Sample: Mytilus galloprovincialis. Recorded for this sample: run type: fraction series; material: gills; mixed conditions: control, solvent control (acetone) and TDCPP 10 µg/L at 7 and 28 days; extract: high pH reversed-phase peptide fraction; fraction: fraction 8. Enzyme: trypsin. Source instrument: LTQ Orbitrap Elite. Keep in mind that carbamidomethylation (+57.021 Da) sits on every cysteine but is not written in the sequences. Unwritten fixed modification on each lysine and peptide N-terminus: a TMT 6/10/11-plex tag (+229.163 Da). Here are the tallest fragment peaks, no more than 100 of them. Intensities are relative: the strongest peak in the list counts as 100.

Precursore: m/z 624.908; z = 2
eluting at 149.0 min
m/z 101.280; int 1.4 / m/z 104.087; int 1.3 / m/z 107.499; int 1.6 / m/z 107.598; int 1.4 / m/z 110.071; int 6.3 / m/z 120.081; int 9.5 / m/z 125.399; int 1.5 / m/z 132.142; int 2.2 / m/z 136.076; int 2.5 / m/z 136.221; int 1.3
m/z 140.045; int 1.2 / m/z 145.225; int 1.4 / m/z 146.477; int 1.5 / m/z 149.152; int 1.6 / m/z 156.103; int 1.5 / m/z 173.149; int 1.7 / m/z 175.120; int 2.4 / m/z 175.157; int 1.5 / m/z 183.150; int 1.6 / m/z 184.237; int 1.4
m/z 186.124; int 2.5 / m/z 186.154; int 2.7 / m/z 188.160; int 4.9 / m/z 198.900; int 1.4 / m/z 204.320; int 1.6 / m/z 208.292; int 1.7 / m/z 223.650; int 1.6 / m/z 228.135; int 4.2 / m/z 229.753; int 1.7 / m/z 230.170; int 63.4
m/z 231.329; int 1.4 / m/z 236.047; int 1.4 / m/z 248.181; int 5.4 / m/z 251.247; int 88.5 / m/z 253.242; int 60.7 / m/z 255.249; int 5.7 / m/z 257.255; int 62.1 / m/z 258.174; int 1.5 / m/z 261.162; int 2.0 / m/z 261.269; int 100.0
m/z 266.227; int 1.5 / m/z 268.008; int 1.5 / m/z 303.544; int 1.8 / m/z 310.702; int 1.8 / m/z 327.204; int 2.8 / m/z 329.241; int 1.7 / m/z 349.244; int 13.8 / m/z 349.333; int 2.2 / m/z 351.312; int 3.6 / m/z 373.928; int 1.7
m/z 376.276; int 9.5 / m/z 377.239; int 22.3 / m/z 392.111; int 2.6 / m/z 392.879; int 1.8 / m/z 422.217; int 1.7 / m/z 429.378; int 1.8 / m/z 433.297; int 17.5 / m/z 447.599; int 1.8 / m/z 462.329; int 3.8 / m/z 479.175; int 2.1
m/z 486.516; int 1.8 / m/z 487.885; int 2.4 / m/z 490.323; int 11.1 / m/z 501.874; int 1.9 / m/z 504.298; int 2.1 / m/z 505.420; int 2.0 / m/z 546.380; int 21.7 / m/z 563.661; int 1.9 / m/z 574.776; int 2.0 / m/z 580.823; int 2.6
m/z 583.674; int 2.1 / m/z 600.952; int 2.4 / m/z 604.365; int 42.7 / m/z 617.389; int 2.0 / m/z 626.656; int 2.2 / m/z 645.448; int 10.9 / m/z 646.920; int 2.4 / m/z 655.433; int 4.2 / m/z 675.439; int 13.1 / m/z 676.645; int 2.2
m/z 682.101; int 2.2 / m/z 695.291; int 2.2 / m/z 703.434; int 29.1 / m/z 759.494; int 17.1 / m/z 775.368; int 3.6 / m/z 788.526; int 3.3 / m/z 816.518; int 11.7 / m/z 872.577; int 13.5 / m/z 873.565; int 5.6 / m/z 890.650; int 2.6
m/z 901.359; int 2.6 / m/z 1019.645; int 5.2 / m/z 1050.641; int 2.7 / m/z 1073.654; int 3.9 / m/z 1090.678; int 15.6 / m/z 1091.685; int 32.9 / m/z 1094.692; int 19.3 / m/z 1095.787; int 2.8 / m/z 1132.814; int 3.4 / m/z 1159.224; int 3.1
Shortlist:
- FLNVIGK (0.75)
- FLNVLGK (0.25)
I/L variants: identical fragment masses.
Precursor neutral mass: 1247.801 Da
Identified fragments (first sequence):
mz,ion
230.170,cleaved tag
604.365,b(3)
703.434,b(4)
377.239,b(1)
546.380,y(3)
433.297,y(2)
759.494,y(5)
349.244,a(1)
872.577,y(6)
675.439,a(4)
816.518,b(5)
490.323,b(2)
645.448,y(4)
376.276,y(1)
120.081,Imm-F
462.329,a(2)
788.526,a(5)
327.204,internal-LNV